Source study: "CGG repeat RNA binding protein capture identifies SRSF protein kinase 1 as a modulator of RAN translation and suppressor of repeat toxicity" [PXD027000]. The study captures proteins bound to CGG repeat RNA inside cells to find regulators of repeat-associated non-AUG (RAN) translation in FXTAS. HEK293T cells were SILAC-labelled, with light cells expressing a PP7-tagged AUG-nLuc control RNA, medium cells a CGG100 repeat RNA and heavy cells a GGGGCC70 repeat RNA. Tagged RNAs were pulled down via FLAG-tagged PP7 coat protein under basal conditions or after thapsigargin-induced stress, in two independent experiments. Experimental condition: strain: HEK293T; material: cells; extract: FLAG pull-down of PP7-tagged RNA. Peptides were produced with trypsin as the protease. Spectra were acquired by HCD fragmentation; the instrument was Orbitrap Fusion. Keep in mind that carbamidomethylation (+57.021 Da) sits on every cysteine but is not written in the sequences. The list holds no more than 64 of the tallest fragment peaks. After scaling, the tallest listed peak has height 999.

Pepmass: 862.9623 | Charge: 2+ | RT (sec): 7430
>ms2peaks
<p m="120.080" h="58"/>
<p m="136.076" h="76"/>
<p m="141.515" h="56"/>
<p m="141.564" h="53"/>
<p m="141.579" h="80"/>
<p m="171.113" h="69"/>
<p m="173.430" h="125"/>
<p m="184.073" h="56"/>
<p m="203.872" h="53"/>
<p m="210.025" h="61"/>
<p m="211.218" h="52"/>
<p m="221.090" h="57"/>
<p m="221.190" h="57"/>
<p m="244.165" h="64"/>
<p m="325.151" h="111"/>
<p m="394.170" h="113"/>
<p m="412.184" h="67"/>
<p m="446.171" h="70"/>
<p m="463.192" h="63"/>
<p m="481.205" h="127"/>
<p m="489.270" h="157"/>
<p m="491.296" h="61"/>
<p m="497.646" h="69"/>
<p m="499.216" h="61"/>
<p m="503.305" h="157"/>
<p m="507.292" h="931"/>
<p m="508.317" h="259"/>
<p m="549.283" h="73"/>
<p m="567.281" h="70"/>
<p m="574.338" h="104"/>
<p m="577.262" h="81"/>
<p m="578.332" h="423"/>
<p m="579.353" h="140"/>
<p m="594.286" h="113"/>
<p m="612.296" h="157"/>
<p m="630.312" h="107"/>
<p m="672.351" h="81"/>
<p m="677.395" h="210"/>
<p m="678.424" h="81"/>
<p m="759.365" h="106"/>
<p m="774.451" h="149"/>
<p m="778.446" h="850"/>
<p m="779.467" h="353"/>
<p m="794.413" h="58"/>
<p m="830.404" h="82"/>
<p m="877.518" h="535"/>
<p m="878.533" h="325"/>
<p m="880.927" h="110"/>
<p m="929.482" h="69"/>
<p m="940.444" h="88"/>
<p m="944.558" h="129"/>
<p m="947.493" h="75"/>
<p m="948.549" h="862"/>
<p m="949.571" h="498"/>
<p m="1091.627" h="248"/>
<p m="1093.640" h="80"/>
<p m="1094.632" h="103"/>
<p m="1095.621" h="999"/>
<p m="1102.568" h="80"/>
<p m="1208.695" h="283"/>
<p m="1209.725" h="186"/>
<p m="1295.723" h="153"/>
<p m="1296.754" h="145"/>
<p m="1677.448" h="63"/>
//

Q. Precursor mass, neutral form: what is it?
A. M = (m/z − 1.00728) × 2 = 1723.910 Da.

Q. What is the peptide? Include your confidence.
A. SSGPTSLFAVTVAPPGAR[Label:13C(6)15N(4)] (confidence 99%)

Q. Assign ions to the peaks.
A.
mz,ion
120.080,imm. F
171.113,int. AV
412.184,b5-H2O
499.216,b6-H2O
507.292,y5
578.332,y6
612.296,b7-H2O
630.312,b7
677.395,y7
759.365,b8-H2O
778.446,y8
830.404,b9-H2O
877.518,y9
929.482,b10-H2O
947.493,b10
948.549,y10
1095.621,y11
1208.695,y12
1295.723,y13

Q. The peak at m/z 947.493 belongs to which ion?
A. The ion b10 accounts for m/z 947.493: the first 10 residues (SSGPTSLFAV), charge 1+.

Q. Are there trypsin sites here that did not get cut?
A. Missed cleavages: none.

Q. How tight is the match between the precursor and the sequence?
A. Compared with the calculated m/z (862.9639), the error amounts to -1.9 ppm.